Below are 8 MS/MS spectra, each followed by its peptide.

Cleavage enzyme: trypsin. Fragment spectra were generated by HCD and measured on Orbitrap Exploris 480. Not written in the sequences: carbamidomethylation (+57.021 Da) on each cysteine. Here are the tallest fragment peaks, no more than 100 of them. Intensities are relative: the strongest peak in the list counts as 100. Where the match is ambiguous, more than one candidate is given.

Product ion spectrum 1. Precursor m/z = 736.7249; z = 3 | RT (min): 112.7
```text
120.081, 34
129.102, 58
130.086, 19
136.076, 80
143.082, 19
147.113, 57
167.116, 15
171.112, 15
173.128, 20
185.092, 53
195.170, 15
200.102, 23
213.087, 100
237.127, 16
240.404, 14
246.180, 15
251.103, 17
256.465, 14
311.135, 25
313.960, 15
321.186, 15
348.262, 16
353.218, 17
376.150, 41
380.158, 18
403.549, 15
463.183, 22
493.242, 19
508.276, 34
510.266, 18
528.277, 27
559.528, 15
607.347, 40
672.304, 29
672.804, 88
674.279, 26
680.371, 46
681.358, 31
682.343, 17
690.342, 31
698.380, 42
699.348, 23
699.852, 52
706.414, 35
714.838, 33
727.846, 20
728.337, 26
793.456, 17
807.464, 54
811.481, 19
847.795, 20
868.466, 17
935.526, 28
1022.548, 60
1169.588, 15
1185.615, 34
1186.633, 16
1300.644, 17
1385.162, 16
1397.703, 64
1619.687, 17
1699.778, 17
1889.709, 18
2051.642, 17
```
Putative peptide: QAQSLLGIPDYSQTVVDFVK
How sure: 0.99
Matched intensity: 65%
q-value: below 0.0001
Observed mass: 2207.153 Da
Fragment assignments:
  120.081 imm(F)
  129.102 y1-18
  130.086 y1-17
  136.076 imm(Y)
  147.113 y1
  171.112 int. LG
  185.092 int. PD-28
  200.102 b2
  213.087 int. PD
  246.180 y2
  251.103 int. YS
  311.135 b3-17
  376.150 int. PDY
  463.183 int. PDYS
  508.276 y4
  510.266 b5-18
  528.277 b5
  607.347 y5
  680.371 b7-18
  681.358 b7-17
  690.342 y12-18^2
  698.380 b7
  699.348 y12^2
  706.414 y6
  793.456 b8-18
  807.464 y7
  811.481 b8
  935.526 y8
  1022.548 y9
  1169.588 b11-17
  1185.615 y10
  1186.633 b11
  1300.644 y11
  1397.703 y12

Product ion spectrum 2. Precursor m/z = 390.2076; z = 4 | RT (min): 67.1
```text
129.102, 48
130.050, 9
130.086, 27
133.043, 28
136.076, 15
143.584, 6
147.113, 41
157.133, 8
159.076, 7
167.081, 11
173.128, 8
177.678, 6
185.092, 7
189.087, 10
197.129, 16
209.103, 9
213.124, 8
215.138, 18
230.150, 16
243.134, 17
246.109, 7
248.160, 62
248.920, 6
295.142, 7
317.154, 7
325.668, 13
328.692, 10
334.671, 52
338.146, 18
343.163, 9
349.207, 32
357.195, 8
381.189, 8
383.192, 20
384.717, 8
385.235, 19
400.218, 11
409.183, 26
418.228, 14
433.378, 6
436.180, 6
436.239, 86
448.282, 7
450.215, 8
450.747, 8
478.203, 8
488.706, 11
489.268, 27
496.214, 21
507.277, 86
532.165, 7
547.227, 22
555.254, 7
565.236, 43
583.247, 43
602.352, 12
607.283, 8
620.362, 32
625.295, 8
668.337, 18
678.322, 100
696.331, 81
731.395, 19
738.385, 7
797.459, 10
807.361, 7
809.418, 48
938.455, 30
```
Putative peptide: AEHASSLLELASTTK
How sure: 0.99
Matched intensity: 71%
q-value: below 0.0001
Observed mass: 1556.801 Da
Fragment assignments:
  129.102 y1-18
  130.086 y1-17
  147.113 y1
  159.076 int. AS
  189.087 int. ST
  209.103 int. HA
  215.138 int. LE-28
  230.150 y2-18
  243.134 int. LE
  246.109 int. ASS
  248.160 y2
  338.146 b3
  349.207 y3
  381.189 a4
  409.183 b4
  418.228 y4-18
  436.239 y4
  478.203 b5-18
  489.268 y5-18
  496.214 b5
  507.277 y5
  555.254 a6
  565.236 b6-18
  583.247 b6
  602.352 y6-18
  620.362 y6
  668.337 a7
  678.322 b7-18
  696.331 b7
  731.395 y7-18
  809.418 b8
  938.455 b9

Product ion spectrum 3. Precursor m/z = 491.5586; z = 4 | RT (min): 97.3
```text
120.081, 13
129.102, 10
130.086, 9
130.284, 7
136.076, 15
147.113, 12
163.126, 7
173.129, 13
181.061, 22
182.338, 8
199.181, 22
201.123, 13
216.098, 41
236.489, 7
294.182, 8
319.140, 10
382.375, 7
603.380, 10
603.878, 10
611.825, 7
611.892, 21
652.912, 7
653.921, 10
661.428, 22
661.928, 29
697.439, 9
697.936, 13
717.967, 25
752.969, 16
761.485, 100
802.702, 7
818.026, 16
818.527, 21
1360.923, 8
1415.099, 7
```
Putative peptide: SQIISIVPRNIVNRILK
How sure: 0.90
Matched intensity: 67%
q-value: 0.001
Observed mass: 1962.205 Da
Fragment assignments:
  129.102 y1-18
  130.086 y1-17
  147.113 y1
  173.129 int. IS-28
  201.123 int. IS
  216.098 b2
  603.380 y10-17^2
  603.878 y10-17^2 M+1
  611.892 y10^2
  652.912 y11-17^2
  661.428 y11^2
  661.928 y11^2 M+1
  717.967 y12^2
  752.969 y13-17^2
  761.485 y13^2
  818.026 y14^2
  818.527 y14^2 M+1

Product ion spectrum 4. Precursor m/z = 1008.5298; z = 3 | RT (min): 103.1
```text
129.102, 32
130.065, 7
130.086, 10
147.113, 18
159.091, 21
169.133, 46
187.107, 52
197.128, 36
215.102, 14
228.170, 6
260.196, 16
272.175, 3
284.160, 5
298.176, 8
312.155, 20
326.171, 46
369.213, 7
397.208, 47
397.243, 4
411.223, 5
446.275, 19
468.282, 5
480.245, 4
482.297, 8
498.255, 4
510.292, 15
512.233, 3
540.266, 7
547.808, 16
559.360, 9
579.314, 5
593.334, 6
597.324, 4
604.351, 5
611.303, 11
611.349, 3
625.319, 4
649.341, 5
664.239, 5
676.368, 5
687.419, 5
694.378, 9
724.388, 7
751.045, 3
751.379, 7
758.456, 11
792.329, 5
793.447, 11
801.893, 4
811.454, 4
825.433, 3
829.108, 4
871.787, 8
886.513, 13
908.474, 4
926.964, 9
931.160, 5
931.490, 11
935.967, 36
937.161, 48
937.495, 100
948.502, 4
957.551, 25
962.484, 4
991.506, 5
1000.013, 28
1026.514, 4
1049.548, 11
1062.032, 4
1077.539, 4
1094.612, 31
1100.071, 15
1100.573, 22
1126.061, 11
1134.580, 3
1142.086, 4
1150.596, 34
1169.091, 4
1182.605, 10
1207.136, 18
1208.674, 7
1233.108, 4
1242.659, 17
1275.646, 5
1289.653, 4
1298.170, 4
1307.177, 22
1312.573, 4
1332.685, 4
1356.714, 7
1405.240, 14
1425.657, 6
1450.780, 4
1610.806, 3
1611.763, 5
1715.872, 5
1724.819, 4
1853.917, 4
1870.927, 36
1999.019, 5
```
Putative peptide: DVPVEALTTVKPYCNEIHAQAQLWLK
How sure: 0.99
Matched intensity: 80%
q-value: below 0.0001
Observed mass: 3022.568 Da
Fragment assignments:
  129.102 y1-18
  130.086 y1-17
  147.113 y1
  159.091 imm(W)
  169.133 int. VP-28
  187.107 a2
  197.128 int. VP
  215.102 b2
  228.170 int. VK
  260.196 y2
  284.160 a3
  312.155 b3
  326.171 int. PVE
  397.208 int. PVEA
  411.223 b4
  446.275 y3
  510.292 int. PVEAL
  540.266 b5
  547.808 y9^2
  559.360 y4
  604.351 y10^2
  611.303 b6
  664.239 int. PYCNE
  687.419 y5
  724.388 b7
  758.456 y6
  825.433 b8
  886.513 y7
  908.474 b9-18
  926.964 y15-18^2
  935.967 y15^2
  937.161 y24^3
  937.495 y24^3 M+1
  957.551 y8
  991.506 y16-17^2
  1000.013 y16^2
  1049.548 y17^2
  1094.612 y9
  1100.071 y18^2
  1100.573 y18^2 M+1
  1142.086 y19-17^2
  1150.596 y19^2
  1207.136 y20^2
  1233.108 b22^2
  1242.659 y21^2
  1289.653 b23^2
  1298.170 y22-18^2
  1307.177 y22^2
  1356.714 y23^2
  1405.240 y24^2
  1450.780 y12
  1610.806 y13
  1870.927 y15
  1999.019 y16

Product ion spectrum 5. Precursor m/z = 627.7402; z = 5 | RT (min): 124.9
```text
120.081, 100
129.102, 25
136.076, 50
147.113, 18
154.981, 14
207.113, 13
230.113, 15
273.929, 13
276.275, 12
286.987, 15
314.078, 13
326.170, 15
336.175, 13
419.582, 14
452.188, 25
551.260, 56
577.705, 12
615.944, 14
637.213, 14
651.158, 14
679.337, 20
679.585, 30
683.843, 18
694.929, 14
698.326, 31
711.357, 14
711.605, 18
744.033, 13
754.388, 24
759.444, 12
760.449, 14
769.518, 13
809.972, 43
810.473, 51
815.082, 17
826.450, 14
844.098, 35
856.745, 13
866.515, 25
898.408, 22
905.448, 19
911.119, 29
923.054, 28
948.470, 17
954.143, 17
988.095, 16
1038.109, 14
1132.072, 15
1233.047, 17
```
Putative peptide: GHAADVFEAYTQLLTEMVLRLPYQIKK
How sure: 0.90
Matched intensity: 48%
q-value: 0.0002
Observed mass: 3133.665 Da
Fragment assignments:
  120.081 imm(F)
  129.102 y1-18
  136.076 imm(Y)
  147.113 y1
  230.113 int. TQ
  452.188 b5
  551.260 b6
  694.929 y11^2
  698.326 b7
  759.444 y12^2
  809.972 y13^2
  810.473 y13^2 M+1
  866.515 y14^2
  898.408 b9
  923.054 y15^2

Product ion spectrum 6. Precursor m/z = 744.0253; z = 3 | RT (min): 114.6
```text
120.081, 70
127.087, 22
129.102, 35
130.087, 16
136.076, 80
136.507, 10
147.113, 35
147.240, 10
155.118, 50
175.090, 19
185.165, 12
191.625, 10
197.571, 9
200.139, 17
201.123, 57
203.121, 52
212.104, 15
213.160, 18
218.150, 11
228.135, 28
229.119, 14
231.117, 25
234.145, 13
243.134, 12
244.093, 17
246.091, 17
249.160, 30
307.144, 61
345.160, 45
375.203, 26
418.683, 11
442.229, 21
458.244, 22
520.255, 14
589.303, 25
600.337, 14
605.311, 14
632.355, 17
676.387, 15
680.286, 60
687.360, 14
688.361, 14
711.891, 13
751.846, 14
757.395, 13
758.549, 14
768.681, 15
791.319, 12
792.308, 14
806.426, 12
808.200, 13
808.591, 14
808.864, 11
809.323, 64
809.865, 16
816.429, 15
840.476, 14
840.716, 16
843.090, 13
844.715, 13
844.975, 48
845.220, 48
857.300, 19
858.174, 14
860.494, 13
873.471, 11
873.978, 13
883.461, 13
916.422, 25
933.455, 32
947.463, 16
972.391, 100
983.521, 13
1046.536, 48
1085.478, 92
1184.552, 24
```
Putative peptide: VMNLFVDNLVLYECNVCK
How sure: 0.99
Matched intensity: 58%
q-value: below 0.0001
Observed mass: 2229.054 Da
Fragment assignments:
  120.081 imm(F)
  129.102 y1-18
  130.087 y1-17
  136.076 imm(Y)
  147.113 y1
  185.165 int. LV-28
  200.139 int. NL-28
  203.121 a2
  213.160 int. LV
  228.135 int. NL
  231.117 b2
  246.091 int. MN
  307.144 y2
  345.160 b3
  375.203 int. NLF
  442.229 int. VDNL
  458.244 b4
  520.255 y4
  605.311 b5
  680.286 y5
  687.360 b6-17
  791.319 y6-18
  792.308 y6-17
  809.323 y6
  916.422 b8-17
  933.455 b8
  972.391 y7
  1046.536 b9
  1085.478 y8
  1184.552 y9

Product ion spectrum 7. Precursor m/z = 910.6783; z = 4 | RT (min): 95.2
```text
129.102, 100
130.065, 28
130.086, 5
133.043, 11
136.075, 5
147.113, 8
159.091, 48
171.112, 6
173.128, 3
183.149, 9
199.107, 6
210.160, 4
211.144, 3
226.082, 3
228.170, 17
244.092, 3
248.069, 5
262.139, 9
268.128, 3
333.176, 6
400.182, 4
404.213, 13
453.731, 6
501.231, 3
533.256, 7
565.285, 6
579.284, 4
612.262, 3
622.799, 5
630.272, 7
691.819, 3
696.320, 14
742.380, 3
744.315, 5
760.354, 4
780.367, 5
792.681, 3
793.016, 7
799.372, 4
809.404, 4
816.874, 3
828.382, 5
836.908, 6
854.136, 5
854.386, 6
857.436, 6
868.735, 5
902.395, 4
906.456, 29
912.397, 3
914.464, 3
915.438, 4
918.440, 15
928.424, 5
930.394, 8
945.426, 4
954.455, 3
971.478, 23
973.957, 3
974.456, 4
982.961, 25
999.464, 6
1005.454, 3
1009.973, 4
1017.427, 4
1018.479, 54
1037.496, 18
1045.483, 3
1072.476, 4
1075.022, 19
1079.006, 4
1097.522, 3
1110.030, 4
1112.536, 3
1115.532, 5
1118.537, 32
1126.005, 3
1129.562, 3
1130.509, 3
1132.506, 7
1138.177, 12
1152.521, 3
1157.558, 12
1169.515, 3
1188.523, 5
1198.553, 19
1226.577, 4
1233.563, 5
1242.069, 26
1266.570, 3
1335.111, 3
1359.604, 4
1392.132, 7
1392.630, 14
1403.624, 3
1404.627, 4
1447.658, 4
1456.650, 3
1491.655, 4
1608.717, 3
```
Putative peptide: KVPTSNTEGGWSCSLAEYIRHNDMPIYEAADK
How sure: 0.99
Matched intensity: 79%
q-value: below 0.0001
Observed mass: 3638.684 Da
Fragment assignments:
  129.102 y1-18
  130.086 y1-17
  133.043 imm(C(cam))
  136.075 imm(Y)
  147.113 y1
  159.091 imm(W)
  171.112 int. PT-28
  199.107 int. PT
  210.160 b2-18
  211.144 b2-17
  226.082 int. EGG-18
  228.170 b2
  244.092 int. EGG
  248.069 int. SC
  262.139 y2
  333.176 y3
  400.182 int. PTSN
  404.213 y4
  453.731 y8^2
  501.231 int. PTSNT
  533.256 y5
  579.284 b11^2
  622.799 b12^2
  630.272 int. PTSNTE
  696.320 y6
  780.367 y13^2
  799.372 y20^3
  809.404 y7
  828.382 y21^3
  836.908 y14^2
  857.436 b8
  906.456 y8
  914.464 b9
  918.440 y15^2
  928.424 y24^3
  954.455 b10-17
  971.478 b10
  973.957 y16-18^2
  974.456 y16-17^2
  982.961 y16^2
  1009.973 y17-17^2
  1018.479 y17^2
  1037.496 y9
  1075.022 y18^2
  1110.030 b20-18^2
  1118.537 y19^2
  1129.562 a11
  1138.177 y30^3
  1152.521 y10
  1157.558 b11
  1198.553 y20^2
  1226.577 b12-18
  1233.563 y21-17^2
  1242.069 y21^2
  1266.570 y11
  1335.111 y22^2
  1392.132 y24^2
  1392.630 y24^2 M+1
  1403.624 y12
  1404.627 b13
  1447.658 y25-18^2
  1456.650 y25^2
  1491.655 b14

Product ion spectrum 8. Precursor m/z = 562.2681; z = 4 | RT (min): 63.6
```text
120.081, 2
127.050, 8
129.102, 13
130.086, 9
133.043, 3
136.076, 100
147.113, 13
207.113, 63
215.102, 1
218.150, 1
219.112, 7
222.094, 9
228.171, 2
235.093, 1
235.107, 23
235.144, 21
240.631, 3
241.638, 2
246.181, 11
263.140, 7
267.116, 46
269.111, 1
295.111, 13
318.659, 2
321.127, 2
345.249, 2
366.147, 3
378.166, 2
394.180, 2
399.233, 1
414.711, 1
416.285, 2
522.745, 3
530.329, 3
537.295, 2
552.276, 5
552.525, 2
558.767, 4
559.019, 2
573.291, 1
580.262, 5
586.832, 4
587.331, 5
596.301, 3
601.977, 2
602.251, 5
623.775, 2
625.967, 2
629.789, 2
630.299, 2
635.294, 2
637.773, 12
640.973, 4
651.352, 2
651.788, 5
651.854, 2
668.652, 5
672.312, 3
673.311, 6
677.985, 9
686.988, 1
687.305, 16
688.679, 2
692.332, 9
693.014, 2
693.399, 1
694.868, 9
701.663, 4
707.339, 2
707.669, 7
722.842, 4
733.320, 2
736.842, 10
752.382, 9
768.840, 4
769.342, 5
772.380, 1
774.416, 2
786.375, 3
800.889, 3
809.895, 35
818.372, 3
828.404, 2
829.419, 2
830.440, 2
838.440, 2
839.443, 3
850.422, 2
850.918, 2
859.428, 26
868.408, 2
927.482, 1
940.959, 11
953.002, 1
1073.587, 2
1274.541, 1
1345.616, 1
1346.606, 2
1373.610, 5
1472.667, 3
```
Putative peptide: AYMYVDDSEVSRHYNAVVK
How sure: 0.99
Matched intensity: 66%
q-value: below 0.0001
Observed mass: 2245.043 Da
Fragment assignments:
  129.102 y1-18
  130.086 y1-17
  136.076 imm(Y)
  147.113 y1
  207.113 a2
  215.102 int. VD
  228.171 y2-18
  235.107 b2
  235.144 int. YV-28
  246.181 y2
  263.140 int. YV
  267.116 int. YM-28
  295.111 int. YM
  345.249 y3
  366.147 b3
  378.166 int. YVD
  394.180 int. MYV
  416.285 y4
  530.329 y5
  537.295 y9^2
  573.291 y15^3
  586.832 y10^2
  587.331 y10^2 M+1
  651.352 y11^2
  651.854 y11^2 M+1
  693.399 y6
  694.868 y12^2
  752.382 y13^2
  800.889 y14-18^2
  809.895 y14^2
  850.422 y15-18^2
  850.918 y15-17^2
  859.428 y15^2
  940.959 y16^2
  1073.587 y9